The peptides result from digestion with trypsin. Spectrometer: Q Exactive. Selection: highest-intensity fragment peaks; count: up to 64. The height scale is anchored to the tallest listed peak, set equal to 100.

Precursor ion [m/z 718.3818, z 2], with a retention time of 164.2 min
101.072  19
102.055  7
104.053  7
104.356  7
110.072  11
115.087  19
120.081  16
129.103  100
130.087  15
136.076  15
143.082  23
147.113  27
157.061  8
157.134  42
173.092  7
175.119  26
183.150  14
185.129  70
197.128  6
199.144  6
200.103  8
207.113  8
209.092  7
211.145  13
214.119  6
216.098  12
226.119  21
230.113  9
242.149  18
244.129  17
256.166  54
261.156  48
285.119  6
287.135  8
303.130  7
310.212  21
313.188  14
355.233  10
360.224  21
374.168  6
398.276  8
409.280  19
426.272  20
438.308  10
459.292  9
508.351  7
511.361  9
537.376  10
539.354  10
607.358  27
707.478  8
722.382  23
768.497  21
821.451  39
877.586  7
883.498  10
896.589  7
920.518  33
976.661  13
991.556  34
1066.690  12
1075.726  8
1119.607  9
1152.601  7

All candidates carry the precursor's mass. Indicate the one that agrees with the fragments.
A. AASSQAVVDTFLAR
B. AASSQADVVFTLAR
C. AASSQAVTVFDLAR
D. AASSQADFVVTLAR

Option: A; peptide: AASSQAVVDTFLAR. Matched b and y ion counts: 9 for A, 7 for B, 7 for C and 6 for D.

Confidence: 99%
Assigned peaks:
y1: 175.119
y5: 607.358
y6: 722.382
y7: 821.451
y8: 920.518
y9: 991.556
y10: 1119.607
b2: 143.082
b3: 230.113
a2: 115.087
internal SSQ-H2O: 285.119
internal SQA: 287.135
internal SSQ: 303.130
internal ASSQ: 374.168
imm Q: 101.072
imm F: 120.081
Apparently also in the isolation window: ALALGLKPIVVVNK, charge 2, m/z 717.97; its peaks: y1 147.113, b2 185.129, b3 256.166, y2 261.156, y3 360.224, b5 426.272, y4 459.292, b6 539.354, y7 768.497, b9 877.586, y8 896.589, b10 976.661, y10 1066.690, b11 1075.726